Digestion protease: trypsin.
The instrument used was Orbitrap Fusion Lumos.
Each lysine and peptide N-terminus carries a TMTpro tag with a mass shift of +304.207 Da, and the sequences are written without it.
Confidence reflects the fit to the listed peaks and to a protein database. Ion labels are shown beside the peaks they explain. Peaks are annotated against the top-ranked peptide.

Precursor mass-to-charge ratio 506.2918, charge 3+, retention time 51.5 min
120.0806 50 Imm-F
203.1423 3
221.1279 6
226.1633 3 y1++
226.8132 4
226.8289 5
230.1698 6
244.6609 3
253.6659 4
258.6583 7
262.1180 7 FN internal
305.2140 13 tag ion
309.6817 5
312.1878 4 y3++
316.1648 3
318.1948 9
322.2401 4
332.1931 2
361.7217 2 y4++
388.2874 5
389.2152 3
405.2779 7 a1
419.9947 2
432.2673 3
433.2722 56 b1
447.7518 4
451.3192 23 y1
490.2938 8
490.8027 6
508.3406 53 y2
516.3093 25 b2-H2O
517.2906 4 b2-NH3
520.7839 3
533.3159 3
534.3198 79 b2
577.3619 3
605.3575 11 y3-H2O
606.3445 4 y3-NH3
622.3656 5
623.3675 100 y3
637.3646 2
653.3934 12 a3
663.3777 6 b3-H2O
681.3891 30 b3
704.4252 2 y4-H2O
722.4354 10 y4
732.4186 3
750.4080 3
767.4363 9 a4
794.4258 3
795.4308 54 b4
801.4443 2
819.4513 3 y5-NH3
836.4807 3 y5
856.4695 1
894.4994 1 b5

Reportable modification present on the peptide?
Yes, the peptide bears deamidation on N6.

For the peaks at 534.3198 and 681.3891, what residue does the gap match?
Taking the difference yields 147.0693, in agreement with phenylalanine (F), residue mass 147.0684.

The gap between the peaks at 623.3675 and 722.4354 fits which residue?
The spacing comes out at 99.0679. That corresponds to valine (V), residue mass 99.0684.

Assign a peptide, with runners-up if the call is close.
QTFNVN(+0.98)GK - very strong, 99%

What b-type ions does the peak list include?
b1, b2, b3, b4 and b5.